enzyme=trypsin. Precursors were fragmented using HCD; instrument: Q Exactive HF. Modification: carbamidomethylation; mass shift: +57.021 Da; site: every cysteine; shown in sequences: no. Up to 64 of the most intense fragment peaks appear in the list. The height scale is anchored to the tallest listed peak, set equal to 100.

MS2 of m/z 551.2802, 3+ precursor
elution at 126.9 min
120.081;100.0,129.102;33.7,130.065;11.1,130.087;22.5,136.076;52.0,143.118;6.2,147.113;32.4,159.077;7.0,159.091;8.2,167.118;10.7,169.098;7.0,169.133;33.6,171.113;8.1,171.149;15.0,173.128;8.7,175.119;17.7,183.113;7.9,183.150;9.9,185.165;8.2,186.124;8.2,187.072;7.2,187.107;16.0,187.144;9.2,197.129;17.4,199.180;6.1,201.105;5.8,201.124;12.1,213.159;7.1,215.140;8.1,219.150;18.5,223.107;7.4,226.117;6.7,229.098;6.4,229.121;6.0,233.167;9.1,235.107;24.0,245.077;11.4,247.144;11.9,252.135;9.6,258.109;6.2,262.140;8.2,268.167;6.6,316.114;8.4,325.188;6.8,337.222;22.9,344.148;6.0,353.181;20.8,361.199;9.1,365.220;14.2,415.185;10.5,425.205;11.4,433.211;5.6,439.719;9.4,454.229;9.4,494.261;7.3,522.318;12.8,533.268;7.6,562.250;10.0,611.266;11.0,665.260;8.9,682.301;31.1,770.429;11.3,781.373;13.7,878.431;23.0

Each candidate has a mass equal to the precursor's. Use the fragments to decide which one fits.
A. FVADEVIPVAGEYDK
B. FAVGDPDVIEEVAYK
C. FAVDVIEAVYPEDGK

A, that is, FVADEVIPVAGEYDK.

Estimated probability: 0.99
Assignments:
147.113  y_1
262.140  y_2
425.205  y_3
611.266  y_5
682.301  y_6
781.373  y_7
878.431  y_8
439.719  y_8++
247.144  b_2
433.211  b_4
562.250  b_5
129.102  y_1-H2O
130.087  y_1-NH3
219.150  a_2
143.118  int(VA-CO)
159.077  int(AD-CO)
169.133  int(PV-CO)
171.113  int(VA)
185.165  int(VI-CO)
187.072  int(AD)
197.129  int(PV)
213.159  int(VI)
245.077  int(DE)
258.109  int(AGE)
268.167  int(PVA)
316.114  int(ADE)
325.188  int(PVAG)
344.148  int(DEV)
415.185  int(VADE)
454.229  int(PVAGE)
120.081  Imm-F
136.076  Imm-Y